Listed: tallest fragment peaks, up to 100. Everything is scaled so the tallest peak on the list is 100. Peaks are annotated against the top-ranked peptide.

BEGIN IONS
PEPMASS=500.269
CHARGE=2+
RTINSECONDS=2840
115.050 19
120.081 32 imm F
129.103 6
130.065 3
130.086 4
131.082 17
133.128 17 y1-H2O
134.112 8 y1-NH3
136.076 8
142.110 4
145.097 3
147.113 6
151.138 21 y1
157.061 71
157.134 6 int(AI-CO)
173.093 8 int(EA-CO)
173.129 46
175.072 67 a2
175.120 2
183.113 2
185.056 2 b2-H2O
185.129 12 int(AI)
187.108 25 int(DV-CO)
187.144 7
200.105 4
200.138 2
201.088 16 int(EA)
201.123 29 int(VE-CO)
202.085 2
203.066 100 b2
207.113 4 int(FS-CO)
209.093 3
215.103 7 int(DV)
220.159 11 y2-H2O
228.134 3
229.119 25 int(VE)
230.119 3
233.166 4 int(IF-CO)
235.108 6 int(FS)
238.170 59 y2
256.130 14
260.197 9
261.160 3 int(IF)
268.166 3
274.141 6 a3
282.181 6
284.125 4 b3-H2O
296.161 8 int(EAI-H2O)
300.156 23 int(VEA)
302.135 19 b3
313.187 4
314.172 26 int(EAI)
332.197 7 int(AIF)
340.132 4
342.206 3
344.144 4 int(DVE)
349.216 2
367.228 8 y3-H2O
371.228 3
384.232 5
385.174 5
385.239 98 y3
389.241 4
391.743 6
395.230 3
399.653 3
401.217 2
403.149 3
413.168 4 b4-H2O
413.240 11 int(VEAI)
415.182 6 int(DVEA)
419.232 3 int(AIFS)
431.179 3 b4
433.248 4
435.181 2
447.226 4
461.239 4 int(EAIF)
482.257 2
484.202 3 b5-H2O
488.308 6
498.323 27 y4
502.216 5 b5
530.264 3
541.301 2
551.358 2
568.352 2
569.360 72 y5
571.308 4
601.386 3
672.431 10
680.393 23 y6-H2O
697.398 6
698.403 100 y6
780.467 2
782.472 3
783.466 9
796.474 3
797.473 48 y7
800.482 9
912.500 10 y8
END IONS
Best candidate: SDVEAIFSK(+4)
Certainty: almost certain
Mods: a SILAC label on K9
Chemical formula: C44H66[2H]4N10O16
Monoisotopic mass: 998.5222 Da
Backbone bonds with an ion: 8 of 8
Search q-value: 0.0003
Stretches of unproven order: none

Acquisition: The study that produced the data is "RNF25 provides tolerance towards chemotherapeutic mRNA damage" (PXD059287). This sample is of Homo sapiens origin. SILAC HAP1 lysates (RIPA, 500 mM NaCl, sonication) pooled 1:1:1, acetone precipitated, trypsin digested; diGly antibody or TiO2 enrichment, SCX fractionation, StageTips; nanoLC C18 55 cm, DDA top15 HCD on Orbitrap. Recorded for this sample: strain: HAP1; material: cells; dose: 5 µM; time: 4 hours; extract: diGly (ubiquitin remnant) peptide enrichment. Protease used: trypsin. Peptides were fragmented with HCD and the spectra were recorded on Q Exactive Plus.